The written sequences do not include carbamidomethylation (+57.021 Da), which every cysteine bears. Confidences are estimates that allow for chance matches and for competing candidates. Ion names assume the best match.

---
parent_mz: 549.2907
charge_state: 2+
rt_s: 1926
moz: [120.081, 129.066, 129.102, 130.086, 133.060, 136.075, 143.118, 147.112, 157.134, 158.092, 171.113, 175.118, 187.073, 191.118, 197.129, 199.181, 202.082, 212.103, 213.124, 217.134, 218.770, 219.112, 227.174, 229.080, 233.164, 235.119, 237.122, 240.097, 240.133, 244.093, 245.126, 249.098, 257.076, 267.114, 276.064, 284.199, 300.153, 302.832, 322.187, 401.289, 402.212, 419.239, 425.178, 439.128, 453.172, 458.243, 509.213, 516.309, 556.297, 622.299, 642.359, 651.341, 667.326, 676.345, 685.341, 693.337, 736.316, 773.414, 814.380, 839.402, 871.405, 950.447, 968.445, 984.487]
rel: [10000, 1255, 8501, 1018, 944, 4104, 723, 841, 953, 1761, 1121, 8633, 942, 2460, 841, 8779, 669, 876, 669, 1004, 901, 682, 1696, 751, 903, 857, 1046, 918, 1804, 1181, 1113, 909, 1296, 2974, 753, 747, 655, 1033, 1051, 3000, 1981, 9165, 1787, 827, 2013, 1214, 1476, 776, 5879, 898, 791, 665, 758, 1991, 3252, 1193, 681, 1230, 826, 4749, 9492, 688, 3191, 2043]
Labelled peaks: y1 +R = 175.12, y2 +F = 322.19, y3 +P = 419.24, y4 +H = 556.30, y5 +E = 685.34, y6 +E = 814.38, y7 +G = 871.41, y8 +L = 984.49, b2 +LL = 227.17, b3 +G = 284.20, y1-NH3 = 158.09, y3-NH3 = 402.21, y5-H2O = 667.33, a2 = 199.18, internal LG-CO = 143.12, internal LG = 171.11, internal GE = 187.07, internal PF-CO = 217.13, internal HP = 235.12, internal PF = 245.13, internal LGE = 300.15, internal GEEH = 453.17, immonium F = 120.08
Peptide: LLGEEHPFR 0.99
Elemental formula: C50H76N14O14; Theoretical neutral mass: 1096.5665 Da; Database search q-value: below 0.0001; Protein: Septum site-determining protein MinD (minD, B4EVV6); Position in protein: 246-254; Organism: Proteus mirabilis; Measured neutral mass: 1096.567 Da; Residues whose order the peaks leave open: none
Probable second peptide in the scan: KEYCDLLR/2 at m/z 548.78, with y3 = 401.29, y4 = 516.31, y5 = 676.35, y6 = 839.40, y7 = 968.45

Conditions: The study's record names Candida albicans and Proteus mirabilis HI4320. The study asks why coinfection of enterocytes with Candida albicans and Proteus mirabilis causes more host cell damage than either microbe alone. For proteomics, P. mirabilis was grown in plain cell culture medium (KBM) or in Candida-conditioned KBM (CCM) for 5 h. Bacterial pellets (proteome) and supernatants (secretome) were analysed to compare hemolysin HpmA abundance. Sample conditions: strain: HI4320; medium: KBM cell culture medium; treatment: none (unconditioned medium); time: 5 h. The proteins underwent trypsin digestion. Instrument for these spectra: Q Exactive HF.